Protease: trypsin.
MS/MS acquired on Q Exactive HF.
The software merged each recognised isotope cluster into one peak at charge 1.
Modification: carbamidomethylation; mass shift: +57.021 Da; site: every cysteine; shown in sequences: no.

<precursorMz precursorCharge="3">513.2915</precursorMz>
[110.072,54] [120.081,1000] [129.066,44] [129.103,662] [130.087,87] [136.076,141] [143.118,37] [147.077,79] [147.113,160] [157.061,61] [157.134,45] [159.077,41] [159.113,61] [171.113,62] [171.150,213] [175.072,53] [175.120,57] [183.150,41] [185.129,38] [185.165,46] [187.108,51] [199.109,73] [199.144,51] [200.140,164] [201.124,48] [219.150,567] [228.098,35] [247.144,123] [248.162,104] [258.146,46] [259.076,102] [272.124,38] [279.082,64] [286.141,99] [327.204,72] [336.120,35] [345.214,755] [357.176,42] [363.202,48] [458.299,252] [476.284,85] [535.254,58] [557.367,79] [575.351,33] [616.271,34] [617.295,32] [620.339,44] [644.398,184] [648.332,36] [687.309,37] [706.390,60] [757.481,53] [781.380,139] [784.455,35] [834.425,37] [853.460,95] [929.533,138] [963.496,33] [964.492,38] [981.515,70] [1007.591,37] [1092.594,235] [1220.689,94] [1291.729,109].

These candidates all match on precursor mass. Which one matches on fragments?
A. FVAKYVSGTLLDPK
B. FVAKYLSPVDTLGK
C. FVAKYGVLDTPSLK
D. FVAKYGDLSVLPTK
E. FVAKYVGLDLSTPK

The answer is D, FVAKYGDLSVLPTK. The matched b and y ions number 6 for A, 7 for B, 6 for C, 14 for D and 7 for E.

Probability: 99%
Ions assigned: 120.081: F immonium, 129.103: y1-H2O, 130.087: y1-NH3, 136.076: Y immonium, 143.118: int(VA-CO), 147.113: y1, 159.113: int(SV-CO), 171.113: int(VA), 187.108: int(SV), 199.109: int(PT), 200.140: int(AK), 201.124: int(LS), 219.150: a2, 247.144: b2, 248.162: y2, 286.141: int(GDL), 327.204: y3-H2O, 336.120: int(YGD), 345.214: y3, 363.202: int(AKY), 458.299: y4, 557.367: y5, 644.398: y6, 757.481: y7, 781.380: b7, 929.533: y9, 963.496: b9-H2O, 964.492: b9-NH3, 981.515: b9, 1092.594: y10, 1220.689: y11, 1291.729: y12